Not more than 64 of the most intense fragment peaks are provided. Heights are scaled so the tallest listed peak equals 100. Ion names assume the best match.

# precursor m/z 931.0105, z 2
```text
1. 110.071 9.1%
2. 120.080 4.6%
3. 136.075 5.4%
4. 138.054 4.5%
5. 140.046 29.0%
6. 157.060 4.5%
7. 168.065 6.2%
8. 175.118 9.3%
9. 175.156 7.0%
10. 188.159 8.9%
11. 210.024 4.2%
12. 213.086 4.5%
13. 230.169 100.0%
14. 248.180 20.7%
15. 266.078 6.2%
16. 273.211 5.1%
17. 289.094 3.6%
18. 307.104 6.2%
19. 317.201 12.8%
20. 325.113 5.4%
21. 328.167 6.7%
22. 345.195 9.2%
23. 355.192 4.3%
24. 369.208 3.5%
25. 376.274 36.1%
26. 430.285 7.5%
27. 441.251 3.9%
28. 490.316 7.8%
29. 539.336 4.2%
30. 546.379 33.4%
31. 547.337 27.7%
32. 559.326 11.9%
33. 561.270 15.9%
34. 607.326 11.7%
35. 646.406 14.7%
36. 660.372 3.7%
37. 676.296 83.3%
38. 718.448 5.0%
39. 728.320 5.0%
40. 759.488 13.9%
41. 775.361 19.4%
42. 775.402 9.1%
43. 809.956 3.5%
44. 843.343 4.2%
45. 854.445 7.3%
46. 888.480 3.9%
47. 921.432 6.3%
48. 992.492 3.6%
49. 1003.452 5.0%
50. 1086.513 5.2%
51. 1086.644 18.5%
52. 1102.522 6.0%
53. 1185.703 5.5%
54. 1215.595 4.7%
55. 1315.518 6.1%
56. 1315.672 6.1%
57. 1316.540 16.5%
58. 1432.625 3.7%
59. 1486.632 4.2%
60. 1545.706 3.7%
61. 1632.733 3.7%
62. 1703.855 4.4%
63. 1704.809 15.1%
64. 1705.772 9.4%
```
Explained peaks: y(1) +K[+229.1629] = 376.274; y(2) +N = 490.316; y(3) +G = 547.337; y(4) +V = 646.406; y(5) +L = 759.488; y(8) +PMV = 1086.644; y(9) +V = 1185.703; b(1) +[+229.1629]-D = 345.195; b(3) +TD = 561.270; b(4) +D = 676.296; b(5) +V = 775.361; b(7) +PM = 1003.452; b(8) +V = 1102.522; b(9) +L = 1215.595; a(1) = 317.201; internal VPM = 328.167; internal PMVL = 441.251; intact tag = 230.169
Top candidate: [+229.1629]-DTDDVPMVLVGNK[+229.1629] [high]
Monoisotopic mass: 1860.0068 Da
Precursor error: -0.2 ppm
Intensity explained: 53%
Bond coverage: 10 of 12
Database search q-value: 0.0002
Protein: small monomeric GTPase (NEMVEDRAFT_v1g187791, A7SB93)
Position in protein: 105-117
Observed mass: 1860.006 Da

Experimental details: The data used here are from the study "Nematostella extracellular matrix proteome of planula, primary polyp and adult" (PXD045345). The sample derives from Nematostella vectensis. Digest: trypsin. MS/MS acquired on Q Exactive.